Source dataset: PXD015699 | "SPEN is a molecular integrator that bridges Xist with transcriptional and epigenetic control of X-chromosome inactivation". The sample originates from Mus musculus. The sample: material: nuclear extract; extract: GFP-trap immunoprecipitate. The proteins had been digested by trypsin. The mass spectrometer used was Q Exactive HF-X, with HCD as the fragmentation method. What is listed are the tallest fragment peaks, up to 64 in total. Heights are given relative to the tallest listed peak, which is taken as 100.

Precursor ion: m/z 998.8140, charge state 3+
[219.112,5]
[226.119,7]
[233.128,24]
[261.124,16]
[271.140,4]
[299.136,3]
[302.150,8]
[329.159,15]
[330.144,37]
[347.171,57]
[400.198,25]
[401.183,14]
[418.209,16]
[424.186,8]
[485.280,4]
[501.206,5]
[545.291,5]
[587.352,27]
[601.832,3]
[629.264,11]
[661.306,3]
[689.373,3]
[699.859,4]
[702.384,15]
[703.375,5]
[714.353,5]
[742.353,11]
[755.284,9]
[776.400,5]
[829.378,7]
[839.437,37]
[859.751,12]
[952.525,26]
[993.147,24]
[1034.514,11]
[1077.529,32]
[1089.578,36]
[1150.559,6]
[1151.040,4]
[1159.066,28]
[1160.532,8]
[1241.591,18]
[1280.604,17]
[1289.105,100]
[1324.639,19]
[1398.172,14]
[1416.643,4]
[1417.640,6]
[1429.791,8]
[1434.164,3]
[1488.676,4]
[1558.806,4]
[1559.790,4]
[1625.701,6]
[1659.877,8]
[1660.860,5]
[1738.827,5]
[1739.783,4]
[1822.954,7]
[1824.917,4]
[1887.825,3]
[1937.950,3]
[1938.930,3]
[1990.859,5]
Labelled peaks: 587.352 [y5]; 702.384 [y6]; 839.437 [y7]; 952.525 [y8]; 1089.578 [y9]; 545.291 [y9^2]; 601.832 [y10^2]; 1429.791 [y12]; 1558.806 [y13]; 1659.877 [y14]; 1822.954 [y15]; 1937.950 [y16]; 1077.529 [y18^2]; 1159.066 [y19^2]; 1289.105 [y21^2]; 1324.639 [y22^2]; 1398.172 [y23^2]; 347.171 [b3]; 418.209 [b4]; 1150.559 [y19-NH3^2]; 1280.604 [y21-NH3^2]; 329.159 [b3-H2O]; 330.144 [b3-NH3]; 400.198 [b4-H2O]; 401.183 [b4-NH3]; 661.306 [b6-NH3]; 1887.825 [b16-H2O]; 993.147 [precursor-NH3^3]; 219.112 [int. AF]; 233.128 [int. PY-CO]; 261.124 [int. PY]; 424.186 [int. PYY]; 755.284 [int. PYYSED]
Interpretation: QAFAPYYSEDYTENLLHLHDAEIVR - 0.99
Elemental formula: C136H196N34O43
Theoretical neutral mass: 2993.4196 Da
Error: +0.2 ppm
Cleavages seen: 16 of 24
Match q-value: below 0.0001
Source protein: Protein regulator of cytokinesis 1 (Prc1, Q99K43)
Protein's organism: Mus musculus
Measured neutral mass: 2993.420 Da
Stretches of unproven order: Q1-A2, P5-Y6, S8-E9, N14-L15, A21-R25